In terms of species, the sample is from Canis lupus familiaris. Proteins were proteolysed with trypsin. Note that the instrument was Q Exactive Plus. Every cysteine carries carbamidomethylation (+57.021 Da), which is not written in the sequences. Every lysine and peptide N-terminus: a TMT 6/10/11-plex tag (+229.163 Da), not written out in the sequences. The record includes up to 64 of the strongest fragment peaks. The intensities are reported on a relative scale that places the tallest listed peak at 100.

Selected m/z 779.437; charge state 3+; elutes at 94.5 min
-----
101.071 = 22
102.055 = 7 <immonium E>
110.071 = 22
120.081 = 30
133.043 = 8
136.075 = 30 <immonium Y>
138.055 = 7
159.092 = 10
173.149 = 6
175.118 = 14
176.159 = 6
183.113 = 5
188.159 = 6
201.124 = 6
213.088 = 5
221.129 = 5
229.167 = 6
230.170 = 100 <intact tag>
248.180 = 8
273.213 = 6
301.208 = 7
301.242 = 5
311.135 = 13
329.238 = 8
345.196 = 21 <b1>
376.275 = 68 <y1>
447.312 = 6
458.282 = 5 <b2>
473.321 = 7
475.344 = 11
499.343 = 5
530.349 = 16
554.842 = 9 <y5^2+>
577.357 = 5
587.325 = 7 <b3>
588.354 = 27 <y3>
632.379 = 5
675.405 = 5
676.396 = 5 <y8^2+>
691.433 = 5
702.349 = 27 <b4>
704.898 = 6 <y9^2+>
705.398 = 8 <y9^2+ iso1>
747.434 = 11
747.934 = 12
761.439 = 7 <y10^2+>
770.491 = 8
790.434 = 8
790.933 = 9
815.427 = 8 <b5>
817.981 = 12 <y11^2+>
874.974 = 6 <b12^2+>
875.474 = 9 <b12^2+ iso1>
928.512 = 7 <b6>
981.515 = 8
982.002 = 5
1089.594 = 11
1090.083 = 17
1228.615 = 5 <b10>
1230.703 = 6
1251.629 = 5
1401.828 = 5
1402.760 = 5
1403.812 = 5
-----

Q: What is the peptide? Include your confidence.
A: DLEDILGGGEYKPDK
Probability: 99%

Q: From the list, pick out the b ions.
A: b1, b2, b3, b4, b5, b6, b10 and b12.